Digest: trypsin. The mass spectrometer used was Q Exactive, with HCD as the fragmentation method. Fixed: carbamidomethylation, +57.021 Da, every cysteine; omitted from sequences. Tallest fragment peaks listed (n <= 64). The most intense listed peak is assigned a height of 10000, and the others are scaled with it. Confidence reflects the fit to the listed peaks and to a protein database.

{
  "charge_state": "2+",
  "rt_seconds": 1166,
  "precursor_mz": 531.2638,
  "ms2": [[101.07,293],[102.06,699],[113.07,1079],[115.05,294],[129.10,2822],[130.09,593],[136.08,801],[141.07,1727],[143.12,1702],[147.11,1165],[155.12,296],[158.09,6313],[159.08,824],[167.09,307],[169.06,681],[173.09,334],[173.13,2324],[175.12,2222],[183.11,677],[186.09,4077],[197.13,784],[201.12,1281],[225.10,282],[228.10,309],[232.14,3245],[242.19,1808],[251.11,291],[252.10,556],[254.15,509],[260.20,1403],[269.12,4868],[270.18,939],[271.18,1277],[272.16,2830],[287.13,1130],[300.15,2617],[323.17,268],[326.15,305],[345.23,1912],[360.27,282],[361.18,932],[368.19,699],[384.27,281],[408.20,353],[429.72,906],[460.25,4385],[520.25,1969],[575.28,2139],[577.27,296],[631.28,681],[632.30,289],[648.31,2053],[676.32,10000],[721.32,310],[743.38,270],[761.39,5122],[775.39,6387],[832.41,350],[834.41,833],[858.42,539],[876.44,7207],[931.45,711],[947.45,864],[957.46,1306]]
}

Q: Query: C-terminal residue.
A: Arginine, R.

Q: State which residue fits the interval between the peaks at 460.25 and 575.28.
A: The two peaks differ by 115.03; this matches aspartate (D), residue mass 115.03.

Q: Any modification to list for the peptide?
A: No, none.

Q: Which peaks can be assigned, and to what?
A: 175.12 y1 +R; 232.14 y2 +G; 361.18 y3 +E; 460.25 y4 +V; 575.28 y5 +D; 676.32 y6 +T; 775.39 y7 +V; 876.44 y8 +T; 186.09 b2 +NA; 287.13 b3 +T; 858.42 y8-H2O; 429.72 y8-H2O 2+; 169.06 b2-NH3; 269.12 b3-H2O; 368.19 b4-H2O; 158.09 a2; 173.09 int. AT; 173.13 int. TV-CO; 183.11 int. TV-H2O; 201.12 int. TV; 254.15 int. ATV-H2O; 272.16 int. ATV; 102.06 immonium E

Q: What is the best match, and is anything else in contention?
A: {"NATVTDVEGR": "almost certain, 99%"}

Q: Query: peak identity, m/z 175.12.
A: The m/z 175.12 peak is y1, meaning the last residue (R), charge 1+.